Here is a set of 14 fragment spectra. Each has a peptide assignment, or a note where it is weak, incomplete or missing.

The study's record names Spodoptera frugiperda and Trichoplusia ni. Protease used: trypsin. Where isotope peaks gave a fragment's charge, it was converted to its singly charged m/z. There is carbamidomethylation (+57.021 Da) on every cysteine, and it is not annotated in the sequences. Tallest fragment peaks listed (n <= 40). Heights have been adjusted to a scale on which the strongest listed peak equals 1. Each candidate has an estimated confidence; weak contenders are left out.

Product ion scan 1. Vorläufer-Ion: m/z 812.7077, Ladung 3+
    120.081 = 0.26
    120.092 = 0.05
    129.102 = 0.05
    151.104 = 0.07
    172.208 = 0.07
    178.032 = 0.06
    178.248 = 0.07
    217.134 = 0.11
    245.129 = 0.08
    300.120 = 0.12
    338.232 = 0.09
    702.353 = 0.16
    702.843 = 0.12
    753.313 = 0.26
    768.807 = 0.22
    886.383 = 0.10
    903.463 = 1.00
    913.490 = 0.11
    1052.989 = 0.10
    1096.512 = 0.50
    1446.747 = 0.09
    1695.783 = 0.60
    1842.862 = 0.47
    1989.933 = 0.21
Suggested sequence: FPSDFFYEGSLQN(+0.98)GVSAEERR - very likely
PTMs: deamidation on N13
Bonds covered: 7 of 20
Fragment ions:
120.081,immonium F
217.134,a2
245.129,b2
300.120,internal PSD
702.353,y13++
886.383,b7-H2O
903.463,y8
1052.989,y18++
1096.512,y19++
1695.783,y15
1842.862,y16
1989.933,y17

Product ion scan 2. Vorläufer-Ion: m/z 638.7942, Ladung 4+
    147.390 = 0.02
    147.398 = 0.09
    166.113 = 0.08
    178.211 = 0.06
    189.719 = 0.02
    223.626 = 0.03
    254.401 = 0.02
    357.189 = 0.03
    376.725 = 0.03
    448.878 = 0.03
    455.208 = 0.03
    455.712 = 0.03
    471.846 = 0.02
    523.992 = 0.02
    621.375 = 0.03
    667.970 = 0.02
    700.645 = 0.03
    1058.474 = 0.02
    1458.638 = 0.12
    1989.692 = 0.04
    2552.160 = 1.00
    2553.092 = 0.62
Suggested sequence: AERPPPPAYDDRYN(+0.98)GYGGEDRR - likely
Fragment ions:
166.113,y2++
223.626,y3++
357.189,b3
455.208,y8++
455.712,y8++ 13C
667.970,y17+++
1458.638,y12
2552.160,prec

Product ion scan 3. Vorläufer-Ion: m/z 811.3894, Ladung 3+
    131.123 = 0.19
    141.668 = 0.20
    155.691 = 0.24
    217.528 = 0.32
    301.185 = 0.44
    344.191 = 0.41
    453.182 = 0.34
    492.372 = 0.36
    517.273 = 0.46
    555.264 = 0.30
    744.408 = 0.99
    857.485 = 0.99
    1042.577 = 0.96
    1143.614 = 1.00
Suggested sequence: QDMPNAM(+15.99)TAAELTNALNLN(+0.98)NLR - long shot; or QDM(+15.99)PNAMTAAELTNALNLN(+0.98)NLR - long shot; or QDM(+15.99)PNAMTAAELTNALNLNN(+0.98)LR - long shot
Fragment ions for the first candidate:
517.273,y4
744.408,y6
857.485,y7
1042.577,y9
1143.614,y10

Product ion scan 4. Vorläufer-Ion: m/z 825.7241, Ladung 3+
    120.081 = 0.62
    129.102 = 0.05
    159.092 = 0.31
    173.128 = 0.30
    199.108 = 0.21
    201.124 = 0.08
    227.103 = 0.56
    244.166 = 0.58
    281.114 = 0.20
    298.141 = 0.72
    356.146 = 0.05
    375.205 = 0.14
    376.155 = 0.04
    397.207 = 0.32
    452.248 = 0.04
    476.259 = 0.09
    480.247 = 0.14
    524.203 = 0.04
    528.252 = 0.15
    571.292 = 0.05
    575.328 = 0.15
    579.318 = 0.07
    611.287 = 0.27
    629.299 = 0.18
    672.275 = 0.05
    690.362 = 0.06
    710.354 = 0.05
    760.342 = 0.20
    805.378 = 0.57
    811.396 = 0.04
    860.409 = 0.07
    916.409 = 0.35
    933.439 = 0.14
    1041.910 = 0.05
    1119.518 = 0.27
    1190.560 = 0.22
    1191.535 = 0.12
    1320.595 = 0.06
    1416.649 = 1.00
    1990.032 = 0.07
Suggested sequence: SLPEAVMTMVPEAWQN(+0.98)DVTMPK - near certain
PTMs: deamidation on N16
Bonds covered: 10 of 21
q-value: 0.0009
Fragment ions:
129.102,y1-H2O
159.092,immonium W
173.128,a2
199.108,internal PE-CO
201.124,b2
227.103,internal PE
244.166,y2
298.141,internal PEA
375.205,y3
397.207,internal PEAV
476.259,y4
480.247,b5-H2O
528.252,internal PEAVM
575.328,y5
579.318,b6-H2O
629.299,internal PEAVMT
710.354,b7-H2O
805.378,y7
811.396,b8-H2O
916.409,y8-NH3
933.439,y8
1119.518,y9
1190.560,y10
1416.649,y12

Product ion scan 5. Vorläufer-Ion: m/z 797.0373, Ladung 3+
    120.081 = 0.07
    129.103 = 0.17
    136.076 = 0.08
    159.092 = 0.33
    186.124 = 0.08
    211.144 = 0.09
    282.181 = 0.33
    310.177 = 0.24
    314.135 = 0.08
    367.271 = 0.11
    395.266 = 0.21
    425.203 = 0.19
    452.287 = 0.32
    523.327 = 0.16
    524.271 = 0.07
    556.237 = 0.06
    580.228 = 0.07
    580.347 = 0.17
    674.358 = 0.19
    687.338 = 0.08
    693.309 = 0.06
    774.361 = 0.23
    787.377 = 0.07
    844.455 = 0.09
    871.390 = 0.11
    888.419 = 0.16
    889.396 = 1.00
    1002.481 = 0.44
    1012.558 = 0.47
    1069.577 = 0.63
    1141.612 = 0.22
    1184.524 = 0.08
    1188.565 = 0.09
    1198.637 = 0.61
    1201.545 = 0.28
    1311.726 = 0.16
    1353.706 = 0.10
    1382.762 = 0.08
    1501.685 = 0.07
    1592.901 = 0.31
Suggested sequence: FGKPNENTPSEWLN(+0.98)SYVDYK - near certain
PTMs: deamidation on N14
Bonds covered: 10 of 19
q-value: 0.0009
Fragment ions:
120.081,immonium F
129.103,y1-H2O
136.076,immonium Y
159.092,immonium W
186.124,internal GK
310.177,y2
314.135,internal PSE
425.203,y3
524.271,y4
556.237,internal PNENT
687.338,y5
774.361,y6
787.377,b7
871.390,b8-NH3
888.419,b8
889.396,y7
1002.481,y8
1184.524,b11-NH3
1188.565,y9
1201.545,b11
1501.685,y12

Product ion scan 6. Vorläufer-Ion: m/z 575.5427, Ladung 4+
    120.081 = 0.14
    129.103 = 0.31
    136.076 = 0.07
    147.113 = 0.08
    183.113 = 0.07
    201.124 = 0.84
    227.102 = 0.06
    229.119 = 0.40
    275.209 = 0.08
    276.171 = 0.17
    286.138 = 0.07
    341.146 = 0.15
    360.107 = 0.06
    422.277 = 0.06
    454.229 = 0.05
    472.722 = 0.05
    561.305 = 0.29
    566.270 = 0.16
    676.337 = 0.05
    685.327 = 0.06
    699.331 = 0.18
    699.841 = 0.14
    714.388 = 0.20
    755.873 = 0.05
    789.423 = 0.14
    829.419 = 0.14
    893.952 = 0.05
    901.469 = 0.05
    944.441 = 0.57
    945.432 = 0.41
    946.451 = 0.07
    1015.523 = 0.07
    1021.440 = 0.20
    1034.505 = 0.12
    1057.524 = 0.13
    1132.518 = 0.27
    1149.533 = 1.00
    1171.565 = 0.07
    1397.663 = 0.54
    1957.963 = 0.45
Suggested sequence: IDLGDFKLPENLN(+0.98)DEYFKK - near certain
PTMs: deamidation on N13
Bonds covered: 12 of 18
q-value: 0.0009
Fragment ions:
120.081,immonium F
129.103,y1-H2O
136.076,immonium Y
147.113,y1
201.124,a2
227.102,internal PE
229.119,b2
275.209,y2
276.171,internal FK
286.138,internal DLG
341.146,internal PEN
360.107,internal N(+0.98)DE
422.277,y3
454.229,internal LPEN
472.722,y7++
699.331,y11++
714.388,y5
755.873,y12++
789.423,b7
829.419,y6
944.441,y7
1057.524,y8
1171.565,y9
1397.663,y11
1957.963,y16

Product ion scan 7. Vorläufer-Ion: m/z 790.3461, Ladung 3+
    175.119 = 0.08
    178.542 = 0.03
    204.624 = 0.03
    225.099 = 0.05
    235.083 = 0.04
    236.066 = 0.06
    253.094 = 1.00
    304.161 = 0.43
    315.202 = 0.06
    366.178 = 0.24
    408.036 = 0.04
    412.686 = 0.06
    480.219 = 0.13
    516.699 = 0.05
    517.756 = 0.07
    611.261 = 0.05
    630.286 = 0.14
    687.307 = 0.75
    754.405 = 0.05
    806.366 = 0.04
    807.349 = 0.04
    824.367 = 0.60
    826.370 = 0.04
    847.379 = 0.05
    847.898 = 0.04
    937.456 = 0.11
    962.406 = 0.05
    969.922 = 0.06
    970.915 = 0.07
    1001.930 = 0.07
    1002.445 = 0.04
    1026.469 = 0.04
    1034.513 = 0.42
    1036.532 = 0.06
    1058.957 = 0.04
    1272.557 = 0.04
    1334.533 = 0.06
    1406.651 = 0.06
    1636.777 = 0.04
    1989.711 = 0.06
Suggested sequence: DHINMM(+15.99)GFSGNNPLHGPNDER with an M+1 precursor - very likely
PTMs: oxidation on M6
Bonds covered: 12 of 20
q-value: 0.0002
Fragment ions:
175.119,y1
225.099,a2
235.083,b2-H2O
253.094,b2
304.161,y2
366.178,b3
412.686,y7++
480.219,b4
516.699,b9-NH3++
517.756,y9++
611.261,b5
630.286,y5
687.307,y6
807.349,y7-NH3
824.367,y7
937.456,y8
1001.930,y18++
1034.513,y9
1334.533,b12
1406.651,y13

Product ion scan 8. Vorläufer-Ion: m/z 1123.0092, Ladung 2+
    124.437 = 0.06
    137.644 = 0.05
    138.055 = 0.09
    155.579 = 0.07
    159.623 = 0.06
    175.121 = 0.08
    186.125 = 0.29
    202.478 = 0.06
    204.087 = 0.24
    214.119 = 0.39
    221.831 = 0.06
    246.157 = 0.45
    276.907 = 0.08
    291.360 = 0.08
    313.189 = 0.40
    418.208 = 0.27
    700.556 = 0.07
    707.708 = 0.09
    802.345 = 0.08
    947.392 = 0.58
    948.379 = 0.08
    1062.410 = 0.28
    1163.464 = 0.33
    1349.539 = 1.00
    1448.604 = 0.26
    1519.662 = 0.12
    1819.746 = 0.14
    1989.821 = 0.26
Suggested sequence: NVVIGNEAVWTN(+0.98)NNEGDGDAR - likely; or NVVIGNEAVWTNNN(+0.98)EGDGDAR - long shot; or NVVIGNEAVWTNN(+0.98)NEGDGDAR - long shot
Fragment ions for the first candidate:
175.121,y1
186.125,a2
214.119,b2
246.157,y2
313.189,b3
418.208,y4
947.392,y9
1062.410,y10
1163.464,y11
1349.539,y12
1448.604,y13
1519.662,y14
1819.746,y17

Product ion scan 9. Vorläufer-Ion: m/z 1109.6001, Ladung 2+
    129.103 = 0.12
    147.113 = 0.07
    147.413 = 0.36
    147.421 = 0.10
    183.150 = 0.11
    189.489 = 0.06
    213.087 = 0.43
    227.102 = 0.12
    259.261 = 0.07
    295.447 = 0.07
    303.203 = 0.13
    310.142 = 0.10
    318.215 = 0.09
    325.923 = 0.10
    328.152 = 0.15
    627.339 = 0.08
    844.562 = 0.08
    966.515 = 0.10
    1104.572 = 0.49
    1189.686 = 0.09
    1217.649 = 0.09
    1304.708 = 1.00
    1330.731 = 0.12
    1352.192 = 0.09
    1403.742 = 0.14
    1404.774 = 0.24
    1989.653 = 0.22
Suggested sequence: ALTPETSLVSIMTVNNEIGVK with an M+2 precursor - very likely
PTMs: none
Bonds covered: 6 of 20
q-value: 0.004
Fragment ions:
129.103,y1-H2O
147.113,y1
303.203,y3
310.142,internal TPE-H2O
328.152,internal TPE
1104.572,y10
1217.649,y11
1304.708,y12
1403.742,y13

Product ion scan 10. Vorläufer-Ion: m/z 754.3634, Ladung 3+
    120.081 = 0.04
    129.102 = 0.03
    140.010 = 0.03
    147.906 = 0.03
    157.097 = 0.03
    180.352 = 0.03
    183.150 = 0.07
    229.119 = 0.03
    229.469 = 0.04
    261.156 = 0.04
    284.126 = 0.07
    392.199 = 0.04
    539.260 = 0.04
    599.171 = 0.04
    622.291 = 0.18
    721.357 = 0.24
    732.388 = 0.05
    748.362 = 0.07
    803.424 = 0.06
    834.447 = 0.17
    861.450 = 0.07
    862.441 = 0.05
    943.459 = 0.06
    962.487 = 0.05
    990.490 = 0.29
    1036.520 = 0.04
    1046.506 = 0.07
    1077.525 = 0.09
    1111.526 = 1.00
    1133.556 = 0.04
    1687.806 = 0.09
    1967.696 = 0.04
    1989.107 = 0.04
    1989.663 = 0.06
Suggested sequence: AYVREELESM(+15.99)NSLVTENMK with an M+2 precursor - very likely
PTMs: oxidation on M10
Bonds covered: 8 of 18
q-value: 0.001
Fragment ions:
129.102,y1-H2O
392.199,y3
539.260,b9++
622.291,y5
721.357,y6
748.362,b6
834.447,y7
861.450,b7
990.490,b8
1077.525,b9

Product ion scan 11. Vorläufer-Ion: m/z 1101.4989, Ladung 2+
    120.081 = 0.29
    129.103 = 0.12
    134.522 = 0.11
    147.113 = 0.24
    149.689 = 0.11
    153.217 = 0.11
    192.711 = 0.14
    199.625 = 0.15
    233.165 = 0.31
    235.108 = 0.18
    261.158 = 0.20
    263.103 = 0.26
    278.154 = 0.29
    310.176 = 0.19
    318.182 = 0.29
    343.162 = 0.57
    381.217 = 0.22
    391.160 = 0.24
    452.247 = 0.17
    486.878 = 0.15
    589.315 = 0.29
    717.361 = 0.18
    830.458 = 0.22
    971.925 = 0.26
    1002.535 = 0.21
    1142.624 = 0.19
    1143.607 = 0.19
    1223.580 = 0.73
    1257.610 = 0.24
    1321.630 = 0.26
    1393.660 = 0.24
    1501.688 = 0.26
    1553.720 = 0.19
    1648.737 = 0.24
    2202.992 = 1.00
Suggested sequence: GAVDFFDEN(+0.98)GM(+15.99)TALQHAAYK - likely; or GAVDFFDENGM(+15.99)TALQHAAYK with an M+1 precursor - long shot
Fragment ions for the first candidate:
120.081,immonium F
129.103,y1-H2O
147.113,y1
310.176,y2
343.162,b4
381.217,y3
452.247,y4
589.315,y5
717.361,y6
830.458,y7
1002.535,y9
1321.630,y12
1501.688,y14-CH4SO

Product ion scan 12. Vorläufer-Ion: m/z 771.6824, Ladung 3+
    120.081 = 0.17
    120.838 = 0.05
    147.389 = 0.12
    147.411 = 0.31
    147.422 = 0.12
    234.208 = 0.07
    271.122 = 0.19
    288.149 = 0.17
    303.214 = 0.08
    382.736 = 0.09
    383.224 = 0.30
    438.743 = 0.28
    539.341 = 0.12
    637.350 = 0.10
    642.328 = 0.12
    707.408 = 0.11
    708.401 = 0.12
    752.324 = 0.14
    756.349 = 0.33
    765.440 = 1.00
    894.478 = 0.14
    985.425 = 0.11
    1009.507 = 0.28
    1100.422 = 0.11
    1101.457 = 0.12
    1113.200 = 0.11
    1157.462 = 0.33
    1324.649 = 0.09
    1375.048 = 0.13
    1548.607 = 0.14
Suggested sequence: MRPQQN(+0.98)GGDDGFDEPEVHRK - very likely
PTMs: deamidation on N6
Bonds covered: 9 of 19
Fragment ions:
120.081,immonium F
271.122,b2-NH3
288.149,b2
303.214,y2
383.224,y6++
438.743,y7-H2O++
539.341,y4
756.349,b6
765.440,y6
894.478,y7
985.425,b9
1009.507,y8
1157.462,b11
1548.607,b14

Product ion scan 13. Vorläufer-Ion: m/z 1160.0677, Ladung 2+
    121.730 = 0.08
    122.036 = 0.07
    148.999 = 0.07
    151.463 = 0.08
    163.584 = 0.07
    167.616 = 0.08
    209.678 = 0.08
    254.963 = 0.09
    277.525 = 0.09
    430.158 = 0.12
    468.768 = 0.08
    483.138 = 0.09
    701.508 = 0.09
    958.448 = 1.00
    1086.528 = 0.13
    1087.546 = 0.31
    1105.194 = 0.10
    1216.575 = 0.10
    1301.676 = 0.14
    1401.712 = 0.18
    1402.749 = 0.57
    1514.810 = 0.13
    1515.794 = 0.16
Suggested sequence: NAEDMELLTTIKPEGEEEIR with an M+2 precursor - very likely
PTMs: none
Bonds covered: 5 of 19
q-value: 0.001
Fragment ions:
430.158,b4
958.448,y8
1086.528,y9
1401.712,y12
1514.810,y13

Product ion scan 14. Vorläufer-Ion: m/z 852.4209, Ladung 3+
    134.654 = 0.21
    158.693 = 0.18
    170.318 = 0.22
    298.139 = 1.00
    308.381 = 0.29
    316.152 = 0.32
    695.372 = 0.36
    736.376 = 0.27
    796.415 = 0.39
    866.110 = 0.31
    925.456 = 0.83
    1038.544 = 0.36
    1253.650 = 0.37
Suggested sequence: DTVAN(+0.98)SLQSSVGAAGSAIETGSSLFGK - toss-up; or DTVANSLQ(+0.98)SSVGAAGSAIETGSSLFGK - long shot
Fragment ions for the first candidate:
298.139,b3-H2O
316.152,b3
695.372,y7
796.415,y8
925.456,y9
1038.544,y10
1253.650,y13